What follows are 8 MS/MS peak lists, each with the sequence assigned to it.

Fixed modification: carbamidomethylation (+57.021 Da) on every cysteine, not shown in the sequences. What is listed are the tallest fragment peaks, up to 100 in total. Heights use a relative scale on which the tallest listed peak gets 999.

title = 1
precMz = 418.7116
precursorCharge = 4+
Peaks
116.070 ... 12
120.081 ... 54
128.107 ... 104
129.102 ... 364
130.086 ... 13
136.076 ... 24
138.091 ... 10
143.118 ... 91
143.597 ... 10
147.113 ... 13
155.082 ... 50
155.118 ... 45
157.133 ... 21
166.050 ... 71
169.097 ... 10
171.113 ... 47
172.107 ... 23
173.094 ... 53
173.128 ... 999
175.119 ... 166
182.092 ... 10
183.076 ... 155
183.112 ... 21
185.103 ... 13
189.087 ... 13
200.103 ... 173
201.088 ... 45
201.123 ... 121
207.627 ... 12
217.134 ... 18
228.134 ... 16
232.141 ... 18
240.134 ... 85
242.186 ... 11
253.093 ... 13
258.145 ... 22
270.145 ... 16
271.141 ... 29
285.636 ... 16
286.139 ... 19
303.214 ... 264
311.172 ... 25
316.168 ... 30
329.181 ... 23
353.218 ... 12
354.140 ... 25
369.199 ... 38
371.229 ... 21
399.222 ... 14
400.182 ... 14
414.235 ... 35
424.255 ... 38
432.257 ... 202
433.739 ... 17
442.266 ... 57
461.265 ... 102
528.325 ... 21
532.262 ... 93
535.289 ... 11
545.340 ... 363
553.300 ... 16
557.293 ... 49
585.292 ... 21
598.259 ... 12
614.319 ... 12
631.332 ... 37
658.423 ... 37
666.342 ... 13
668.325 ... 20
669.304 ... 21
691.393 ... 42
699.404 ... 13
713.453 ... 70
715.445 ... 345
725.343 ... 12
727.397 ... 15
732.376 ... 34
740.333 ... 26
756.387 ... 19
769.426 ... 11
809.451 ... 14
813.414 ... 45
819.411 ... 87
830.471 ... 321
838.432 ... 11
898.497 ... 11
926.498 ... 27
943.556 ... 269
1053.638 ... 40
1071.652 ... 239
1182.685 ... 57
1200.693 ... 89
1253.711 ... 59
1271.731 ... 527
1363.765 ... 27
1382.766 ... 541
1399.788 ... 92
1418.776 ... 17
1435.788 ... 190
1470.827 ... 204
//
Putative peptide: TDHPFAAISTVYHGR - probable
Calculated monoisotopic mass: 1670.8165 Da | Mass error: +0.5 ppm | Explained intensity: 9% | Observed mass: 1670.817 Da
Peak identities:
175.119  y1
532.262  y4
819.411  y7
120.081  imm(F)
369.199  y3
631.332  y5
732.376  y6
316.168  y5++
740.333  b7
354.140  b3
136.076  imm(Y)
669.304  b6
232.141  y2
189.087  a2
185.103  y3++
598.259  b5

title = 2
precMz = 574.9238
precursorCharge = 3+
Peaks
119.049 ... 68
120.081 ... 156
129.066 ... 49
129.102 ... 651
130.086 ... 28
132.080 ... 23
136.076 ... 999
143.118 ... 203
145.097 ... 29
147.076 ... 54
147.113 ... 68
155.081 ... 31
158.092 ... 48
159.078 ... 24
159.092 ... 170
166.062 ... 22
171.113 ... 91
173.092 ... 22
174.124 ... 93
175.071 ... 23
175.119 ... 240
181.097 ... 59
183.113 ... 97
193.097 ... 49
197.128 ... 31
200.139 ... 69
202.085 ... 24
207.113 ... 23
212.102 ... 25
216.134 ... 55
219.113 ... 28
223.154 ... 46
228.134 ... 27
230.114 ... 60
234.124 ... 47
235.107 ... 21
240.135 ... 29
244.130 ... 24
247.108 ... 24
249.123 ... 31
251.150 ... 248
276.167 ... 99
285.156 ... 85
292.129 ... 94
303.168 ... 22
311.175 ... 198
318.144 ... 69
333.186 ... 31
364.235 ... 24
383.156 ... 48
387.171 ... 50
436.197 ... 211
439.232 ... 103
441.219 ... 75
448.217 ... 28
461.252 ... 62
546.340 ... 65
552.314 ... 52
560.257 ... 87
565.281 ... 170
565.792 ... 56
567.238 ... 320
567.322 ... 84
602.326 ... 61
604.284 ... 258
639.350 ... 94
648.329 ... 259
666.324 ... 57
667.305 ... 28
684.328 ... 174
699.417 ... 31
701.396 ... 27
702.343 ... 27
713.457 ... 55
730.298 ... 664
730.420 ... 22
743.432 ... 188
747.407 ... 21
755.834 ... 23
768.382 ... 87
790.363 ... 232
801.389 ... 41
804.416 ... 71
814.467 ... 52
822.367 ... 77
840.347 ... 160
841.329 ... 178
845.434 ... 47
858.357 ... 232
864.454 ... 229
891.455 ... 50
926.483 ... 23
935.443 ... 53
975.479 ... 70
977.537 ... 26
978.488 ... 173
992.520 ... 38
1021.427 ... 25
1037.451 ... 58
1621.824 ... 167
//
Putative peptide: QVTQSGTYQYMCTR - secure
Calculated monoisotopic mass: 1721.7501 Da | Mass error: -0.3 ppm | Explained intensity: 37% | Observed mass: 1721.750 Da
Peak identities:
136.076  imm(Y)
730.298  y5
567.238  y4
175.119  y1
858.357  y6
436.197  y3
311.175  b3-H2O
841.329  y6-NH3
684.328  b7-H2O
840.347  y6-H2O
439.232  b4-H2O
276.167  y2
200.139  a2
158.092  y1-NH3
228.134  b2
702.343  b7
1021.427  y7

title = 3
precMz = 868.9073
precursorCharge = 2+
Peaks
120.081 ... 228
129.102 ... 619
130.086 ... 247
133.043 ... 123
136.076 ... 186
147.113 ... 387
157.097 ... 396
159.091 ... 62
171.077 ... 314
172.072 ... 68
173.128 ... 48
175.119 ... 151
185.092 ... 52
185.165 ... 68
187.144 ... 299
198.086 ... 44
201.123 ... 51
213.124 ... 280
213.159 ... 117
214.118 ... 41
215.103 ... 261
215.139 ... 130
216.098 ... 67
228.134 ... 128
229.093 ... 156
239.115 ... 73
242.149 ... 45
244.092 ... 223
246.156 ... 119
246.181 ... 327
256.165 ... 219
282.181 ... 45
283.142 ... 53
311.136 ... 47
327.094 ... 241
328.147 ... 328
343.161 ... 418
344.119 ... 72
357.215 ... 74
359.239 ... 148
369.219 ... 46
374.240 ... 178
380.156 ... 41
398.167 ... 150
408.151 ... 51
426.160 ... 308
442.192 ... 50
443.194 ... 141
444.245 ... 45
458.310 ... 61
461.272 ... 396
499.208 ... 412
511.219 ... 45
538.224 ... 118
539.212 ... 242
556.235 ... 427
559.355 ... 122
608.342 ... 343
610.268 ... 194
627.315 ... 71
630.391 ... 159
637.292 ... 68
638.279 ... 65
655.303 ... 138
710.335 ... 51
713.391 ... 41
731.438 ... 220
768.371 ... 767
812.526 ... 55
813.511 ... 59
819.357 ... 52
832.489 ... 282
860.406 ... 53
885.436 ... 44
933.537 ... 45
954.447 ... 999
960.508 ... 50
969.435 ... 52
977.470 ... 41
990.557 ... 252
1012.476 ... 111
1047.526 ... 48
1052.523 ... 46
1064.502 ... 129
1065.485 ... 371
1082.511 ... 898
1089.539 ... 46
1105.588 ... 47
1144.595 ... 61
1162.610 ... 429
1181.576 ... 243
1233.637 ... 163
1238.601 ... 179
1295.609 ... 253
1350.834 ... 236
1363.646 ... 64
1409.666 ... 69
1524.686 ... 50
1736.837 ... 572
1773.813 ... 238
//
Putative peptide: (+42.01)-AVDNGGVQWCFSQVK - secure
Calculated monoisotopic mass: 1735.7988 Da | Mass error: +0.7 ppm | Explained intensity: 58% | Observed mass: 1735.800 Da
Peak identities:
954.447  y7
1082.511  y8
768.371  y6
129.102  y1-H2O
556.235  b6
499.208  b5
157.097  internal GV
461.272  y4
147.113  y1
1065.485  y8-NH3
608.342  y5
328.147  b3
246.181  y2
213.124  b2
215.103  internal VD
1295.609  y11
130.086  y1-NH3
1181.576  y9
539.212  b6-NH3
120.081  imm(F)
1238.601  y10
374.240  y3
229.093  internal NGG
655.303  b7
1064.502  y8-H2O
228.134  internal VQ
133.043  imm(C(cam))
538.224  b6-H2O
357.215  y3-NH3
344.119  internal DNGG
1409.666  y12
637.292  b7-H2O
172.072  internal NG
216.098  internal SQ
638.279  b7-NH3
159.091  imm(W)
860.406  precursor-NH3++
969.435  b9
442.192  b4
1524.686  y13
444.245  y4-NH3
198.086  internal SQ-H2O
214.118  internal GGV

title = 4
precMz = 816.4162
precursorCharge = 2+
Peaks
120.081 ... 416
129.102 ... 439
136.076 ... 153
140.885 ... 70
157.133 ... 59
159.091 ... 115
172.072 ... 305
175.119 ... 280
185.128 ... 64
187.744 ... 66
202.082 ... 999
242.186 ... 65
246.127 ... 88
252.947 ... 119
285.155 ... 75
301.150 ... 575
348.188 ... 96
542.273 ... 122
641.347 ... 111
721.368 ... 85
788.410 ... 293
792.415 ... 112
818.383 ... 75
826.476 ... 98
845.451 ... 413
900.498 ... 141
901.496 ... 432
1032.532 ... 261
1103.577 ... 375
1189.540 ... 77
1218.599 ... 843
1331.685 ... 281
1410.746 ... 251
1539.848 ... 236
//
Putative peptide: SNVIDAMLFVFGYR - secure
Calculated monoisotopic mass: 1630.8177 Da | Mass error: +0.1 ppm | Explained intensity: 63% | Observed mass: 1630.818 Da
Peak identities:
202.082  b2
1218.599  y10
301.150  b3
901.496  y7
120.081  imm(F)
1103.577  y9
788.410  y6
1331.685  y11
175.119  y1
1032.532  y8
136.076  imm(Y)
542.273  y4
641.347  y5

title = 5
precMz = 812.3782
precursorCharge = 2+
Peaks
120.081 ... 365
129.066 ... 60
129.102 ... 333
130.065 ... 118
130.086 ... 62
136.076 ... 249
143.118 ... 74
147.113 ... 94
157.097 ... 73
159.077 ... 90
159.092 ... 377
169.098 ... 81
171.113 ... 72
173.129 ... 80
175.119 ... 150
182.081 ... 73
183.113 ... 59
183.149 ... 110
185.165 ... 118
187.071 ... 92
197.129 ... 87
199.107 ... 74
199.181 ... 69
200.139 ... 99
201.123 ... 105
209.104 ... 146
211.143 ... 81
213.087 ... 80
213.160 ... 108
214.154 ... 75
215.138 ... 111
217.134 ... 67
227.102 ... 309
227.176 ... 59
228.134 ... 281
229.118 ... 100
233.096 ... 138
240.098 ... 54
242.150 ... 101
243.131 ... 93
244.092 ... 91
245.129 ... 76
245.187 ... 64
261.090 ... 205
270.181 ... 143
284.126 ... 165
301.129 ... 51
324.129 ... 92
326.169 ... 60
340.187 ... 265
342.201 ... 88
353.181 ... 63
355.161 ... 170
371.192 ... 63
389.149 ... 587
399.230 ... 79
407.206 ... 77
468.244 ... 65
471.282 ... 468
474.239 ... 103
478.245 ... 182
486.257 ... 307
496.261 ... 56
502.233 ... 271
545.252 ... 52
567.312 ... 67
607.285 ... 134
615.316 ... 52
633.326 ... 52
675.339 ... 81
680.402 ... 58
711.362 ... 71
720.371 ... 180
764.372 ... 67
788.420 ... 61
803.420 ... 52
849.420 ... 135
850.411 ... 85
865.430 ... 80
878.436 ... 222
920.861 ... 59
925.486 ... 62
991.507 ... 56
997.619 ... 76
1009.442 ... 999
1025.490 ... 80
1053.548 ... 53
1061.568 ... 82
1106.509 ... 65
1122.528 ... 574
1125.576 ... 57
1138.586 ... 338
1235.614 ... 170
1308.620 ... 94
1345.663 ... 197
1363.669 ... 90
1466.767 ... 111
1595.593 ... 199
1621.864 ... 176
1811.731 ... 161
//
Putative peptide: MEQLICELEATMR - secure
Calculated monoisotopic mass: 1622.7466 Da | Mass error: -2.9 ppm | Explained intensity: 31% | Observed mass: 1622.742 Da
Peak identities:
1009.442  y8
389.149  b3
1122.528  y9
502.233  b4
261.090  b2
1345.663  y11-H2O
478.245  y4
720.371  y6
1235.614  y10
175.119  y1
233.096  a2
849.420  y7
607.285  y5
474.239  a4
1363.669  y11
407.206  y3
353.181  internal EQL-H2O
371.192  internal EQL
615.316  b5

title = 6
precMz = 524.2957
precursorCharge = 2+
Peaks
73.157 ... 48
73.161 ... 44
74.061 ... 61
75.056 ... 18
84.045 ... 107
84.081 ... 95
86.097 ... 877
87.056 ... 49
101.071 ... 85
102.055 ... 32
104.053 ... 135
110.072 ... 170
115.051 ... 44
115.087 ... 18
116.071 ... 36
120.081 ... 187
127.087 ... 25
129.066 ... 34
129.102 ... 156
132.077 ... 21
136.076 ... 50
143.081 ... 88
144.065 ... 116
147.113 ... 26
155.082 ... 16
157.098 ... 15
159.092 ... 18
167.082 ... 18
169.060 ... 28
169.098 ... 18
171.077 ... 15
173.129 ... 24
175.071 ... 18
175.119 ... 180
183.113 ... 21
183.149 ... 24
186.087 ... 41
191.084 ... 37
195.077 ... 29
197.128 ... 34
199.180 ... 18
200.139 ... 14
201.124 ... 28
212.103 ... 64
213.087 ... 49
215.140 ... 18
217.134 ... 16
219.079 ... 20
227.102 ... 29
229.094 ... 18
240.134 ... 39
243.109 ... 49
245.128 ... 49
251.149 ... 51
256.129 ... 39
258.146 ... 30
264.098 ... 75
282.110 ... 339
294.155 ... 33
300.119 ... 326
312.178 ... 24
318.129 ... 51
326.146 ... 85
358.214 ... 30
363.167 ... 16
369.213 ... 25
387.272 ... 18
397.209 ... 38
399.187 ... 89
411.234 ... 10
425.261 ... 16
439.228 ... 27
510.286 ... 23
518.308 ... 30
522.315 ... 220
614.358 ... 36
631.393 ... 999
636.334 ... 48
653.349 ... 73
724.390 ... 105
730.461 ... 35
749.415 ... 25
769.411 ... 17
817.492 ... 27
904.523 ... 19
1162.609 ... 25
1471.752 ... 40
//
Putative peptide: (+42.01)-TSSVPFIVR - secure
Calculated monoisotopic mass: 1046.5760 Da | Mass error: +0.8 ppm | Explained intensity: 49% | Observed mass: 1046.577 Da
Peak identities:
631.393  y5
86.097  imm(L/I)
300.119  b3-H2O
120.081  imm(F)
175.119  y1
144.065  b1
399.187  b4-H2O
74.061  imm(T)
318.129  b3
245.128  internal PF
213.087  b2-H2O
116.071  a1
730.461  y6
197.128  internal VP
358.214  internal PFI
817.492  y7
904.523  y8
175.071  internal SS
387.272  y3
217.134  internal PF-CO

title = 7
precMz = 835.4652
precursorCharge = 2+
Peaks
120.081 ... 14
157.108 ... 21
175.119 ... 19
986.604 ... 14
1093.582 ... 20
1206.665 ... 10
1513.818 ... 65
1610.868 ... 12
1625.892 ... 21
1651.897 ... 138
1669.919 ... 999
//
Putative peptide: RPPTAYFLFLAAFR - probable
Calculated monoisotopic mass: 1668.9140 Da | Mass error: +1.1 ppm | Explained intensity: 86% | Observed mass: 1668.916 Da
Peak identities:
1669.919  precursor
1513.818  y13
157.108  y1-H2O
1093.582  b9
175.119  y1
120.081  imm(F)
1206.665  b10

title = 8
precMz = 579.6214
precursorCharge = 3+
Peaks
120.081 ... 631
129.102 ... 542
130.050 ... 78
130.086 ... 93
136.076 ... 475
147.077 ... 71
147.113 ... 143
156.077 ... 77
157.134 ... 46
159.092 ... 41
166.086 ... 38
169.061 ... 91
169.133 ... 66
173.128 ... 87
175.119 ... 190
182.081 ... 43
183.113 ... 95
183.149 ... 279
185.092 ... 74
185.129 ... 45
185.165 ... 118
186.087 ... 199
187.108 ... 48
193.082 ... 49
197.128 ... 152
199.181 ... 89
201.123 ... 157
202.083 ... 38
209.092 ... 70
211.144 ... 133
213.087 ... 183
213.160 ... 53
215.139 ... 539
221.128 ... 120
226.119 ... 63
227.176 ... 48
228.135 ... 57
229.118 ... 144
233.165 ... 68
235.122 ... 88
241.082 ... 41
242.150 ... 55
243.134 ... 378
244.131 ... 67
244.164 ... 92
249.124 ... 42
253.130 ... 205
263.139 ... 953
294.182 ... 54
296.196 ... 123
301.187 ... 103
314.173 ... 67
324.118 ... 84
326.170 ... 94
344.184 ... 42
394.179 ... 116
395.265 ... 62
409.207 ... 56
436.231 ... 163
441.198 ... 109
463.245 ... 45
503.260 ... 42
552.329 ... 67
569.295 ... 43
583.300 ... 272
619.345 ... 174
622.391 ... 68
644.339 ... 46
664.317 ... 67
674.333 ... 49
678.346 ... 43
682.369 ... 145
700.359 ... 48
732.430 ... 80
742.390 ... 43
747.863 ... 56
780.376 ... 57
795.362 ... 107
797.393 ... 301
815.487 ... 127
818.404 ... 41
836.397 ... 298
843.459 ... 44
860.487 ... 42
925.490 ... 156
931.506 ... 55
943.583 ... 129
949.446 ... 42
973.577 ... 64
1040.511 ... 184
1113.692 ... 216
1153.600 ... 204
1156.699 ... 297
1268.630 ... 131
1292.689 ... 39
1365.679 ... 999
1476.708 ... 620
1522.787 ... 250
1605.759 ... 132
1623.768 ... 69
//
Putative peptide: LEEPDLDKDVFFNR - secure
Calculated monoisotopic mass: 1735.8417 Da | Mass error: +0.4 ppm | Explained intensity: 39% | Observed mass: 1735.842 Da
Peak identities:
1365.679  y11
120.081  imm(F)
1476.708  y12-H2O
215.139  a2
243.134  b2
797.393  y6
583.300  y4
1153.600  y9
175.119  y1
1040.511  y8
436.231  y3
925.490  y7
682.369  y5
1605.759  y13-H2O
1268.630  y10
441.198  internal PDLD
326.170  internal PDL
1623.768  y13
780.376  y6-NH3
747.863  y12++
674.333  y11-H2O++
463.245  y7++
569.295  internal PDLDK
344.184  a3

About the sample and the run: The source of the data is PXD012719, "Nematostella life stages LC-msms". The sample was obtained from Nematostella vectensis. Digestion protease: trypsin. Instrument of acquisition: Q Exactive. The peak lists were processed by MaxQuant, which moves fragments of known charge to their 1+ m/z.